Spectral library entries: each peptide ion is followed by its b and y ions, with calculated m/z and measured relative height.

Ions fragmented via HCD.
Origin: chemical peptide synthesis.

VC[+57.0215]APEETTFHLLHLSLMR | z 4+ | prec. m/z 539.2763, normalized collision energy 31
1266.714/10 y10|1119.646/60 y9|982.587/100 y8|912.477/380 y15(2+)|869.503/190 y7|863.951/310 y14(2+)|799.430/310 y13(2+)|756.419/240 y6|
734.908/190 y12(2+)|686.281/10 b6|684.384/110 y11(2+)|633.861/100 y10(2+)|632.333/160 y16(3+)|619.360/200 y5|608.654/1000 y15(3+)|576.303/20 y14(3+)|
560.326/160 y9(2+)|557.239/20 b5|533.289/10 y13(3+)|506.276/240 y4|491.797/50 y8(2+)|490.275/30 y12(3+)|456.592/10 y11(3+)|435.255/40 y7(2+)|
428.196/10 b4|419.243/40 y3|378.713/90 y6(2+)|373.887/10 y9(3+)|331.143/100 b3|306.159/20 y2|260.106/330 b2|175.119/60 y1

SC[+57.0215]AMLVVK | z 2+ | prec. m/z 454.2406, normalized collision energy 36
820.442/20 y7|660.411/450 y6|589.374/240 y5|563.232/30 b5|458.334/270 y4|450.148/30 b4|345.250/340 y3|319.107/250 b3|
248.070/360 b2|246.181/750 y2|147.113/1000 y1

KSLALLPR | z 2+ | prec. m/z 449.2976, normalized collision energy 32
769.493/1000 y7|682.461/480 y6|626.424/20 b6|569.377/450 y5|513.340/20 b5|498.340/250 y4|400.255/20 b4|385.256/130 y3|
329.218/30 b3|272.172/100 y2|216.134/60 b2|175.119/30 y1

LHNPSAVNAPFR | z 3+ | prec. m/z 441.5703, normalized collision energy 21
904.464/30 b9|833.426/80 b8|774.426/30 y7|719.383/190 b7|703.389/70 y6|620.315/770 b6|604.320/1000 y5|549.278/50 b5|
490.277/310 y4|452.735/110 b9(2+)|419.240/810 y3|417.217/130 b8(2+)|365.193/90 b3|360.195/60 b7(2+)|352.198/80 y6(2+)|322.187/40 y2|
310.661/40 b6(2+)|302.664/70 y5(2+)|275.143/30 b5(2+)|251.150/70 b2|245.642/50 y4(2+)|210.124/120 y3(2+)|175.119/40 y1

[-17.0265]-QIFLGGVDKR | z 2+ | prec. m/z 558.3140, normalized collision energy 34
891.505/50 y8|744.436/230 y7|631.352/1000 y6|599.319/20 b6|574.331/170 y5|542.297/30 b5|517.309/30 y4|485.276/40 b4|
446.256/120 y8(2+)|418.241/60 y3|372.722/200 y7(2+)|372.192/250 b3|316.180/130 y6(2+)|303.214/400 y2|287.669/30 y5(2+)|225.123/10 b2|
175.119/90 y1

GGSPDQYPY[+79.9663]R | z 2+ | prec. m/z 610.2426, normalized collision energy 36
1018.403/140 y7|921.350/370 y6|806.323/70 y5|678.265/570 y4|515.201/1000 y3|509.705/170 y7(2+)|418.149/40 y2|299.135/10 b4|
202.082/50 b3|175.119/180 y1|115.050/10 b2

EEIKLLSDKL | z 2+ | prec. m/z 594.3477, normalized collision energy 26
1058.646/30 y9|1056.594/120 b9|928.499/630 b8|816.519/720 y7|813.472/160 b7|726.440/420 b6|688.424/810 y6|613.356/380 b5|
575.340/620 y5|529.826/230 y9(2+)|528.800/780 b9(2+)|500.271/100 b4|465.305/870 y8(2+)|462.256/720 y4|408.763/130 y7(2+)|375.224/190 y3|
372.177/270 b3|260.197/600 y2|259.092/1000 b2|132.102/160 y1

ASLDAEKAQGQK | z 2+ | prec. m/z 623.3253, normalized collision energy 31
1099.538/143 b11|1087.574/143 y10|974.490/857 y9|914.458/143 b9|859.463/571 y8|788.426/357 y7|786.399/143 b8|659.383/428 y6|
587.807/643 y11(2+)|587.267/143 b6|544.291/1000 y10(2+)|531.289/428 y5|487.749/428 y9(2+)|460.251/143 y4|430.235/286 y8(2+)|387.187/286 b4|
332.193/357 y3|275.171/214 y2|159.076/214 b2|147.113/571 y1